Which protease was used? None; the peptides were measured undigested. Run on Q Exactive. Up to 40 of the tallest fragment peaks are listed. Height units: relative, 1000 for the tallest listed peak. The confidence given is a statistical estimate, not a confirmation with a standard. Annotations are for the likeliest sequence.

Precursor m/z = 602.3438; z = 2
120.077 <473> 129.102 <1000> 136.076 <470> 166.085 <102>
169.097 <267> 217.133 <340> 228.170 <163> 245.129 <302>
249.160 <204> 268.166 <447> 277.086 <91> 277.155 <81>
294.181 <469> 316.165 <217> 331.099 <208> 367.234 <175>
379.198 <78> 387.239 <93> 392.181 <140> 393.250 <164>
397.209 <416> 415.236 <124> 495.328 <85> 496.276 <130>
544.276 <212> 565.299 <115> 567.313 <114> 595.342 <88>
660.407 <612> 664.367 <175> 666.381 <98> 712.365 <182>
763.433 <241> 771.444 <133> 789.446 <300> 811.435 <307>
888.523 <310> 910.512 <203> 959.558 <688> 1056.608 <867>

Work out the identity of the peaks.
166.085 → y1
169.097 → internal PA
217.133 → a2
228.170 → internal VK
245.129 → b2
268.166 → internal PAV
277.155 → y2-NH3
294.181 → y2
316.165 → b3
367.234 → internal PAVV
387.239 → a4
393.250 → y3
397.209 → internal PAVE
415.236 → b4
495.328 → internal PAVVK
544.276 → b5
565.299 → internal PAVEPA
660.407 → y6
712.365 → b7
771.444 → y7-H2O
789.446 → y7
811.435 → b8
888.523 → y8
959.558 → y9
1056.608 → y10

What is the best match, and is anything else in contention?
  FPAVEPAVVKF - 99%

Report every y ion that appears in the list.
y1, y2, y3, y6, y7, y8, y9 and y10.

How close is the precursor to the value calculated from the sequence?
The error is +2.6 ppm relative to the theoretical m/z of 602.3422.

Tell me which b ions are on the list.
b2, b3, b4, b5, b7 and b8.

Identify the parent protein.
Nuclear pore membrane glycoprotein 210 (NUP210, Q8TEM1), residues 734 to 744.